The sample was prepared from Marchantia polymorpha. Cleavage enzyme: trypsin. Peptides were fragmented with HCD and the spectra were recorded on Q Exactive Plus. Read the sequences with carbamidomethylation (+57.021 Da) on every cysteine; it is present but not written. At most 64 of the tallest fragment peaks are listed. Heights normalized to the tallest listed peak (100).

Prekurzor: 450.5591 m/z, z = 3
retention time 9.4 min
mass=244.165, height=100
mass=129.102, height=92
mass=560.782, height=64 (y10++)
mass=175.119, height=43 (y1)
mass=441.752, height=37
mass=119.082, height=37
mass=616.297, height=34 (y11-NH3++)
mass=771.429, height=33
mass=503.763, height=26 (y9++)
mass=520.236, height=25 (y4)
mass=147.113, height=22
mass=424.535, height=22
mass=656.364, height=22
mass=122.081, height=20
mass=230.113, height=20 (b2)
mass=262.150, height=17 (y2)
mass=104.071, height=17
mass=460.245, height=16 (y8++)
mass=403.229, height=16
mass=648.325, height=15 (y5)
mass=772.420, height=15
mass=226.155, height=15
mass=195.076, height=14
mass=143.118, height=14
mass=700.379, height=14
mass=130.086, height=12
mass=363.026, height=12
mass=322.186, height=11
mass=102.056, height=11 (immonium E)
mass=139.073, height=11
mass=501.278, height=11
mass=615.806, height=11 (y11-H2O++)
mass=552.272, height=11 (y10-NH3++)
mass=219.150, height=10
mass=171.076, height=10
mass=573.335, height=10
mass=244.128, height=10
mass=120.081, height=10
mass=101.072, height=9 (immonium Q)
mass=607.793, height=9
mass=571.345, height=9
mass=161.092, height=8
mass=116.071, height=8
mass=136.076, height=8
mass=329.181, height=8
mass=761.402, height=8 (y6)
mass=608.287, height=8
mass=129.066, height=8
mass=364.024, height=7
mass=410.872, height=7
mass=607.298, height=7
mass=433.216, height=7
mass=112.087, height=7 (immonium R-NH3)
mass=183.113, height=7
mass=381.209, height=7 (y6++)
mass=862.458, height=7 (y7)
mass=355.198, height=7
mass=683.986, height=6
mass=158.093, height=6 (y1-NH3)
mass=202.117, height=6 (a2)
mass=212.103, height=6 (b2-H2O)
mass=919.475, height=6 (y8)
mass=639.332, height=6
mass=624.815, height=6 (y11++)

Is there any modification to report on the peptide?
No.

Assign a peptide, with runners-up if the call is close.
TQNSGTLKEESR, almost certain

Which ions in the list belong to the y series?
y1, y2, y4, y5, y6, y7, y8, y9, y10 and y11.

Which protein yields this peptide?
Transcription factor 25 (Mp_1g26590, A0AAF6AUK2), residues 423 to 434; number of other genes with the same peptide: 1.